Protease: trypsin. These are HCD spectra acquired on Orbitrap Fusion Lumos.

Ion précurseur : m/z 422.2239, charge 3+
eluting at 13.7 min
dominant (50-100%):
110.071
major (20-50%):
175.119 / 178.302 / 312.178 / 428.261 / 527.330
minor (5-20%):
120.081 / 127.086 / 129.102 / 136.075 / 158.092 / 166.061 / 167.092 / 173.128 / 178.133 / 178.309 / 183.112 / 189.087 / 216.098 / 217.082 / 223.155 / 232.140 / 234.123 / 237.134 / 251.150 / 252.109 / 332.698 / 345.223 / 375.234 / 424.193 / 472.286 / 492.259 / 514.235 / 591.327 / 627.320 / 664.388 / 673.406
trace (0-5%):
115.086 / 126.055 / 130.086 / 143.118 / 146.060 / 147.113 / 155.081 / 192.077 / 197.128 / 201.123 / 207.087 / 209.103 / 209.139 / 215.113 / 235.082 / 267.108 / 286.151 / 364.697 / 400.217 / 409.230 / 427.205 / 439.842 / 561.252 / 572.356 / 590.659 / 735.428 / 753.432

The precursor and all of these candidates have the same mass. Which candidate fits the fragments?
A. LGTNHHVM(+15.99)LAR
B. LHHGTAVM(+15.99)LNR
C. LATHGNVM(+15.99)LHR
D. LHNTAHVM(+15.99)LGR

Answer: D

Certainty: near certain
Fragment assignments: y1 at 175.119, y2 at 232.140, y3 at 345.223, y4 at 492.259, y5 at 591.327, y6++ at 364.697, y7++ at 400.217, b2 at 251.150, y1-NH3 at 158.092, y2-NH3 at 215.113, y4-CH4SO at 428.261, y5-CH4SO at 527.330, y6-CH4SO at 664.388, y6-CH4SO++ at 332.698, y7-CH4SO at 735.428, a2 at 223.155, HNTA internal at 424.193, imm. H at 110.071